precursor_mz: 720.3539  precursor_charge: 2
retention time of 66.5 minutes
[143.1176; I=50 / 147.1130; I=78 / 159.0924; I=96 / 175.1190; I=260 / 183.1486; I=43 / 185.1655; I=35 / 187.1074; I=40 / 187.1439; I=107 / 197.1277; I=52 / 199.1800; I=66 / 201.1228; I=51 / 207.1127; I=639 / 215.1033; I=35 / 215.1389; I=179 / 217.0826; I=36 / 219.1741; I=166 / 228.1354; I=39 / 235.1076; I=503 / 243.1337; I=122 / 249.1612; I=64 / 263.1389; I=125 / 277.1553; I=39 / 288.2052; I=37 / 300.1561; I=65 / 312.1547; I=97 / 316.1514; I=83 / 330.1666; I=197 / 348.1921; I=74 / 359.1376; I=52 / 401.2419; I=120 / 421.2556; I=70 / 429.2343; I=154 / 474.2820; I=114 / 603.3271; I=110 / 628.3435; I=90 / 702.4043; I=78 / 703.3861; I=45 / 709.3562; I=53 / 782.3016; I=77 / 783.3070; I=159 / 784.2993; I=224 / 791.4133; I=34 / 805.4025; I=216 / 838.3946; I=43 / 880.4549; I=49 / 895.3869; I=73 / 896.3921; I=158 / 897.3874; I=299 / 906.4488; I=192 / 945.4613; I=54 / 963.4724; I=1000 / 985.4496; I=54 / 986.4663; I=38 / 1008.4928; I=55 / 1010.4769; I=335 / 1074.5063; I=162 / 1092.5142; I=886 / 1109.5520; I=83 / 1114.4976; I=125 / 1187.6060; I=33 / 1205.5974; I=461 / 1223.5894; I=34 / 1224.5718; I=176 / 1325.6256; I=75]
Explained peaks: 175.1190 -> y1; 288.2052 -> y2; 474.2820 -> y3; 603.3271 -> y4; 805.4025 -> y6; 906.4488 -> y7; 963.4724 -> y8; 1092.5142 -> y9; 1205.5974 -> y10; 235.1076 -> b2; 348.1921 -> b3; 945.4613 -> y8-H2O; 1074.5063 -> y9-H2O; 207.1127 -> a2; 215.1389 -> int. LE-CO; 243.1337 -> int. LE; 249.1612 -> int. YL-CO; 277.1553 -> int. YL; 300.1561 -> int. LEG; 159.0924 -> imm(W)
Best hit: AYLEGTCVEWLR
Certainty: high, 99%
Next best: n/a
Precursor error: +1.2 ppm | Matched intensity: 56% | Bond coverage: 9 of 11 | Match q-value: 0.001 | Neutral mass: 1438.693 Da

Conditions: Sample organism: Homo sapiens. Proteins were cut into peptides with trypsin.